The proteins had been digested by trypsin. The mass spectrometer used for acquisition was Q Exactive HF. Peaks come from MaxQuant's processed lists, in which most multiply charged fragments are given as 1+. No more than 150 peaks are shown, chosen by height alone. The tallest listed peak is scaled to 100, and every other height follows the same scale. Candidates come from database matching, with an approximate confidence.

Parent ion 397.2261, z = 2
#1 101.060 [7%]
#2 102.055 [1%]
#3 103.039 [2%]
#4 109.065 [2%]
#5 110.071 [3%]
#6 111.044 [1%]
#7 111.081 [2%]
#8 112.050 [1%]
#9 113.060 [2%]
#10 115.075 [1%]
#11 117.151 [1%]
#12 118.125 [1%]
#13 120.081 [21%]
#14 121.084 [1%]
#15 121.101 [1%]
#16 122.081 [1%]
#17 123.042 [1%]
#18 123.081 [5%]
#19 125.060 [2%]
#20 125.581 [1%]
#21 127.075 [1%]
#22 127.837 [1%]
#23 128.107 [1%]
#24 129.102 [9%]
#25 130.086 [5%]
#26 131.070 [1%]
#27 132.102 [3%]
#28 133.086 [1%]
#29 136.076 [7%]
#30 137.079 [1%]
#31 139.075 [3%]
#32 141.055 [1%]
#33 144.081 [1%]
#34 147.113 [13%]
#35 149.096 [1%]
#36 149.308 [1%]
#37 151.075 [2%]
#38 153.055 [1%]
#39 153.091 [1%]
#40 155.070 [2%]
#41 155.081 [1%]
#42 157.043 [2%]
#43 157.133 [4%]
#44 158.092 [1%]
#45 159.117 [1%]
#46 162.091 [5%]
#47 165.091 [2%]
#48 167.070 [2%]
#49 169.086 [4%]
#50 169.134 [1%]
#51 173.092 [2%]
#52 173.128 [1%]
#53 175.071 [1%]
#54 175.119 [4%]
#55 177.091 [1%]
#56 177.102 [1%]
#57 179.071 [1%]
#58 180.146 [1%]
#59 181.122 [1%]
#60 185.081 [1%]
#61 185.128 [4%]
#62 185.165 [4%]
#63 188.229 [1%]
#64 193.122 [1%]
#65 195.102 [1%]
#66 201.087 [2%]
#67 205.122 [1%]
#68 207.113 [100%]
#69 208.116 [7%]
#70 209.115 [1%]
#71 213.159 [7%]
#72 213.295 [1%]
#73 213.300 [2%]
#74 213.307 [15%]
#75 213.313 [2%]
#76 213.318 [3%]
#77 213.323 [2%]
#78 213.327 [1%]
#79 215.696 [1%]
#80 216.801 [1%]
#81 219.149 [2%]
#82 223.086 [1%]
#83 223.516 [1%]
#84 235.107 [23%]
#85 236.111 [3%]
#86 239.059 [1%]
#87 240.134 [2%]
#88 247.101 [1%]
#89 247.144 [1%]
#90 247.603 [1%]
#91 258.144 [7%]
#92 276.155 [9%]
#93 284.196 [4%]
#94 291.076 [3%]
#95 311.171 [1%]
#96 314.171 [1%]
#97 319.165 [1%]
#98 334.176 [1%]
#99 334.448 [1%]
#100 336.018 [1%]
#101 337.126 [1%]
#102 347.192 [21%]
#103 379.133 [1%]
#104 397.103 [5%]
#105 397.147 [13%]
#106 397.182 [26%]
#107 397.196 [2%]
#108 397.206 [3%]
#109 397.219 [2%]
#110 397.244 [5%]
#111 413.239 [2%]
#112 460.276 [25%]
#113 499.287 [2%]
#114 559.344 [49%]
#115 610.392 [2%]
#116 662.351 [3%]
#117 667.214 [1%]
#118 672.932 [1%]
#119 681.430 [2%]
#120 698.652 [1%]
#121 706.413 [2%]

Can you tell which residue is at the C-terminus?
That is lysine (K).

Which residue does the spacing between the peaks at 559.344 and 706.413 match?
A residue mass of 147.068, that of phenylalanine (F), matches the observed gap of 147.069.

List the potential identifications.
SFVLAEK, 0.99

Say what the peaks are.
102.055 imm. E | 120.081 imm. F | 121.084 imm. F M+1 | 129.102 y1-H2O | 130.086 y1-NH3 | 147.113 y1 | 157.133 internal LA-CO | 173.092 internal AE-CO | 185.128 internal LA | 185.165 internal VL-CO | 201.087 internal AE | 207.113 a2 | 208.116 a2 M+1 | 213.159 internal VL | 219.149 internal FV-CO | 235.107 b2 | 236.111 b2 M+1 | 247.144 internal FV | 258.144 y2-H2O | 276.155 y2 | 284.196 internal VLA | 314.171 internal LAE | 334.176 b3 | 347.192 y3 | 413.239 internal VLAE | 460.276 y4 | 559.344 y5 | 706.413 y6

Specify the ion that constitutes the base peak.
The peak at m/z 207.113 comes from a2, that is, the first 2 residues (SF), charge 1+, minus CO.

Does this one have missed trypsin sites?
None were missed.

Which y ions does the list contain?
y1, y2, y3, y4, y5 and y6.

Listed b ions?
b2 and b3.